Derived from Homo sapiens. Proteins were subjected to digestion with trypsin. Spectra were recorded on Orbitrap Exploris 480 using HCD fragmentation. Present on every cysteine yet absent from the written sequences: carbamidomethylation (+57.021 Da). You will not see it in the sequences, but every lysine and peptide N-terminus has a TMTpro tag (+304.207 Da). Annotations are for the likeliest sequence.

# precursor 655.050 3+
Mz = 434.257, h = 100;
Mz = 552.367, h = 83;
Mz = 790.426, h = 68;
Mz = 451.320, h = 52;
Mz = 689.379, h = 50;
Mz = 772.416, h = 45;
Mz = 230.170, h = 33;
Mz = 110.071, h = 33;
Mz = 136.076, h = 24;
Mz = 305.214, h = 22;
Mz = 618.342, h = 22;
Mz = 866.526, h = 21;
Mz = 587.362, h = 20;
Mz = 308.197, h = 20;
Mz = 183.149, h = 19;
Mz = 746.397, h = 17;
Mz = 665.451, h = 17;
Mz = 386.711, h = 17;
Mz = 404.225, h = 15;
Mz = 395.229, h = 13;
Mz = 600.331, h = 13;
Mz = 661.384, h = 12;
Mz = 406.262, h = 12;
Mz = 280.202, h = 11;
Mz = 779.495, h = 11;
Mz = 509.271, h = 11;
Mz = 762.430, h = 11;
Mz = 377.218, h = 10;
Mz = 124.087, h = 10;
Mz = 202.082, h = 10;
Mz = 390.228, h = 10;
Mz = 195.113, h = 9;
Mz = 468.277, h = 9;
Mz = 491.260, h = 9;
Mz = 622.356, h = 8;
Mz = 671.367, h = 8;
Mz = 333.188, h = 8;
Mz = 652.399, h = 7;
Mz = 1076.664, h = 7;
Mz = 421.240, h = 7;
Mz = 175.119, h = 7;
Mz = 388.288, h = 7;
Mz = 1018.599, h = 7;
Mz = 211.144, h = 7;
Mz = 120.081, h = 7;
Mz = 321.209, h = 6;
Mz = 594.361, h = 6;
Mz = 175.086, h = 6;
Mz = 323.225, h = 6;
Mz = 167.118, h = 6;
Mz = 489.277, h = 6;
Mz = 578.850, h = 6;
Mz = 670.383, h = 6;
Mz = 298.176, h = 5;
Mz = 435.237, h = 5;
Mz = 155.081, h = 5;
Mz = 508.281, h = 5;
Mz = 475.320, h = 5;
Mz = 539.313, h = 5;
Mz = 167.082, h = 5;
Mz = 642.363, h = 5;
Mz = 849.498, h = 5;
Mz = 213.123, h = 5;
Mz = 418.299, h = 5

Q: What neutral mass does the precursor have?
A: Multiplying (m/z − 1.00728) by 3 gives a neutral mass of 1962.128 Da.

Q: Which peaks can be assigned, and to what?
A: 451.320 (y1) | 552.367 (y2) | 665.451 (y3) | 779.495 (y4) | 866.526 (y5) | 1076.664 (y7) | 587.362 (y8(2+)) | 434.257 (b1) | 618.342 (b3) | 689.379 (b4) | 790.426 (b5) | 849.498 (y5-NH3) | 578.850 (y8-NH3(2+)) | 600.331 (b3-H2O) | 671.367 (b4-H2O) | 772.416 (b5-H2O) | 406.262 (a1) | 661.384 (a4) | 762.430 (a5) | 167.118 (internal PP-CO) | 183.149 (internal PI-CO) | 195.113 (internal PP) | 202.082 (internal SN) | 211.144 (internal PI) | 298.176 (internal PIS) | 308.197 (internal PPI) | 395.229 (internal PPIS) | 509.271 (internal PPISN) | 622.356 (internal PPISNL) | 305.214 (tag ion)

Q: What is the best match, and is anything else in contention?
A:
  EPSATPPISNLTK (99%)

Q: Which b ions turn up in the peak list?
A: b1, b3, b4 and b5.

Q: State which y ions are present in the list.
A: y1, y2, y3, y4, y5, y7 and y8.

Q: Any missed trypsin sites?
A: None.